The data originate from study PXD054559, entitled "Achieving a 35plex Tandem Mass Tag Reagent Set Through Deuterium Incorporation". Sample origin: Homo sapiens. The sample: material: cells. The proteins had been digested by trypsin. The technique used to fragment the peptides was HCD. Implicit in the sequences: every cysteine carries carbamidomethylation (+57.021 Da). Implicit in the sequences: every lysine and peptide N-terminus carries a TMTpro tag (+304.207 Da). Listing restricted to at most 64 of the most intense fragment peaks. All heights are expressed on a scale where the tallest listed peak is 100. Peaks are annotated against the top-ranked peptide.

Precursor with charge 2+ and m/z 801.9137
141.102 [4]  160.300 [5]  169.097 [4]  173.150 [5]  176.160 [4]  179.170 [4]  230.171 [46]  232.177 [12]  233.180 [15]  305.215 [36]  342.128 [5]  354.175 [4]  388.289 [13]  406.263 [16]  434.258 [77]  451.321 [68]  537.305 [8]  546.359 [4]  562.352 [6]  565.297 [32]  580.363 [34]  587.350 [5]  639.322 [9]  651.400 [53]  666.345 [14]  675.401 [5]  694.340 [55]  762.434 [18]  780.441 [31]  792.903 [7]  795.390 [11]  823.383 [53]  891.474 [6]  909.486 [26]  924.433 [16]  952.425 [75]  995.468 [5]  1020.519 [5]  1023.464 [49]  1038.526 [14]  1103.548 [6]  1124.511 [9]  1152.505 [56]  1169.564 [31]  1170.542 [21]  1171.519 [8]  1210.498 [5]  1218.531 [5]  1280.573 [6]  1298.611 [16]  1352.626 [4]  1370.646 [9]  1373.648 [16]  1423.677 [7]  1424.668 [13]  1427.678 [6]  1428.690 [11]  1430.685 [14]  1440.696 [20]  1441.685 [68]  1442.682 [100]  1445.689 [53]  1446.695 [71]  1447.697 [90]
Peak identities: y1 +K 451.321 | y2 +E 580.363 | y3 +A 651.400 | y4 +E 780.441 | y5 +E 909.486 | y6 +E 1038.526 | y7 +M 1169.564 | b1 +E 434.258 | b2 +M 565.297 | b3 +E 694.340 | b4 +E 823.383 | b5 +E 952.425 | b6 +A 1023.464 | b7 +E 1152.505 | y2-18 562.352 | y4-18 762.434 | y5-18 891.474 | y6-18 1020.519 | a1 406.263 | a2 537.305 | a3 666.345 | a4 795.390 | a5 924.433 | a6 995.468 | a7 1124.511 | precursor-18^2 792.903 | whole tag 305.215
Putative peptide: EMEEEAEK
Estimated confidence: 99%
Chemical formula: C55[13C]14H113N11[15N]4O25S
Theoretical neutral mass: 1601.8104 Da
Precursor error: +1.5 ppm
Intensity explained: 54%
Bonds covered: 7 of 7
Measured neutral mass: 1601.813 Da